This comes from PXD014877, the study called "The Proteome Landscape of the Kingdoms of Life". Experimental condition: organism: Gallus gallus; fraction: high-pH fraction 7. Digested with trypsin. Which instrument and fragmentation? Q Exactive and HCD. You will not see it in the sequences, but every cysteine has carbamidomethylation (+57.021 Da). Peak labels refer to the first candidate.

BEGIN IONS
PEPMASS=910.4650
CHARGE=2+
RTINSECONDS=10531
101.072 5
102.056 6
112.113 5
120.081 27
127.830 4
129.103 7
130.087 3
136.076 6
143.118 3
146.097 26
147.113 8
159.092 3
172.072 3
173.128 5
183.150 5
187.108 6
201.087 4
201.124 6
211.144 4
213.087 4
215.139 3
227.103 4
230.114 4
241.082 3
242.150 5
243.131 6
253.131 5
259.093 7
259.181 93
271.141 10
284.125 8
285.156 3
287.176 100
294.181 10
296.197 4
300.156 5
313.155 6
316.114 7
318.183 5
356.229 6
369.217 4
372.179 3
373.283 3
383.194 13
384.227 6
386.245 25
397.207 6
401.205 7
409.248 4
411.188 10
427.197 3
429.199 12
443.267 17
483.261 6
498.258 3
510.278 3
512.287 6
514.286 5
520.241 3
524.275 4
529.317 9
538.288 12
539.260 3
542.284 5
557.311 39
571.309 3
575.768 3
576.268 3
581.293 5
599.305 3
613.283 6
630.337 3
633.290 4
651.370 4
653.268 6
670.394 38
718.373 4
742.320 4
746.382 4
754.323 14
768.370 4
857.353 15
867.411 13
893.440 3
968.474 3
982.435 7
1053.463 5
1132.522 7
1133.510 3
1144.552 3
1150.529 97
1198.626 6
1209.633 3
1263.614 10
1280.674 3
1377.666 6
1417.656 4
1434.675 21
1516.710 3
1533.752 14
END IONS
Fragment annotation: y1+ +K 147.113, y2+ +F 294.181, y6+ 754.323, y7+ +I 867.411, y8+ +D 982.435, y10+ +PA 1150.529, y10++ 575.768, y11+ +L 1263.614, y12+ +N 1377.666, y13+ +G 1434.675, y14+ +V 1533.752, b2+ +[+26.0157]-LF 287.176, b3+ +V 386.245, b4+ +G 443.267, b5+ +N 557.311, b6+ +L 670.394, y1-H2O+ 129.103, y1-NH3+ 130.087, y4-H2O+ 520.241, y10-H2O+ 1132.522, y10-NH3+ 1133.510, y13-NH3+ 1417.656, y14-NH3+ 1516.710, a1+ 112.113, a2+ 259.181, a5+ 529.317, int GN 172.072, int LP-CO 183.150, int LP 211.144, int IT 215.139, int VGN 271.141, int PAD 284.125, int GNL 285.156, int ADI 300.156, int VGNL 384.227, int LPAD 397.207, int ADIT 401.205, int PADIT 498.258, int PADITD 613.283, imm. E 102.056, imm. F 120.081, y10++ isotope 576.268
Call: [+26.0157]-LFVGNLPADITDEDFK
Confidence: 90%
Also possible: -
Calculated monoisotopic mass: 1818.9040 Da | Matched intensity: 68% | From protein: Splicing factor proline and glutamine rich (SFPQ, A0A1D5P8I3) | Protein positions: 239-254 | Residues whose order the peaks leave open: L1-F2, P7-A8, T11-D14